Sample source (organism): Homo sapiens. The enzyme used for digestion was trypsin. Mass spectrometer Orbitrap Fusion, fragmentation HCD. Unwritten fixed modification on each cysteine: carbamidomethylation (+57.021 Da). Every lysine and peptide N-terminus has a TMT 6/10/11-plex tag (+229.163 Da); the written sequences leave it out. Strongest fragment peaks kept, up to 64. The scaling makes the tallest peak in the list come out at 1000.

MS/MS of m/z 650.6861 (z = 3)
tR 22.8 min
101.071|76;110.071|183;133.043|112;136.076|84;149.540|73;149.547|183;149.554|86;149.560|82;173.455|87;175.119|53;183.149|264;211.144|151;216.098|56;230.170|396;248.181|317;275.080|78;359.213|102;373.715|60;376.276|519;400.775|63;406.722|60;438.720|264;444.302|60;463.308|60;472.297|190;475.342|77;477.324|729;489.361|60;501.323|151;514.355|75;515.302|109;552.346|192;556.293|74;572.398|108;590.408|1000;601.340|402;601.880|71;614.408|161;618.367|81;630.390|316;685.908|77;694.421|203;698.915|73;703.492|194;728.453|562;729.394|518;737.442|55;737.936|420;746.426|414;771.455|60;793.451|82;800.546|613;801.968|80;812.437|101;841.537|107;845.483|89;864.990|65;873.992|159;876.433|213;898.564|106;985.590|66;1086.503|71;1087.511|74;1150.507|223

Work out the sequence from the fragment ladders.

Since the precursor at m/z 650.6861 has charge 3+, its neutral mass is 1949.036 Da.

y series from the C-terminal end, starting value H2O + H+ (19.018):
y1 376.276: +357.258 = K(+229.16)
y2 477.324: +101.048 = T
y3 590.408: +113.084 = L/I
y4 703.492: +113.084 = L/I
y5 800.546: +97.054 = P
From the final y ion to the whole peptide (MH+): 1149.50 = an open gap

Here is the b series, read from the N-terminus and starting from a proton (1.007):
b1 359.213: +358.206 = E with the terminal +229.16
b2 472.297: +113.084 = L/I
b3 601.340: +129.043 = E
b4 729.394: +128.054 = Q
b5 876.433: +147.039 = M(+15.99)
b7 1150.507: +274.074 = a mass that would fit C(+57.02) + N

The steps fix ELEQM(ox)[274.074]PLLTK, where a mass stands for residues that they leave open. L = Leu or Ile.

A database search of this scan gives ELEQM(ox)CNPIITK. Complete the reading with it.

The gap of 274.074 is C(cam)N, calculated 274.074.
Its calculated mass is 1949.037 Da, and the precursor gives 1949.036.

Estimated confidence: 99%
Peak assignments: immonium Q 101.071, immonium C(cam) 133.043, int(PI-CO) 183.149, int(PI) 211.144, intact tag 230.170, int(CN) 275.080, b1+ 359.213, y1+ 376.276, y5++ 400.775, a2+ 444.302, b2+ 472.297, y2+ 477.324, y3-H2O+ 572.398, y3+ 590.408, b3+ 601.340, y4+ 703.492, b4+ 729.394, y5+ 800.546, b5-CH4SO+ 812.437, b5+ 876.433, b7-CH4SO+ 1086.503, b7-CH4SO+ isotope 1087.511, b7+ 1150.507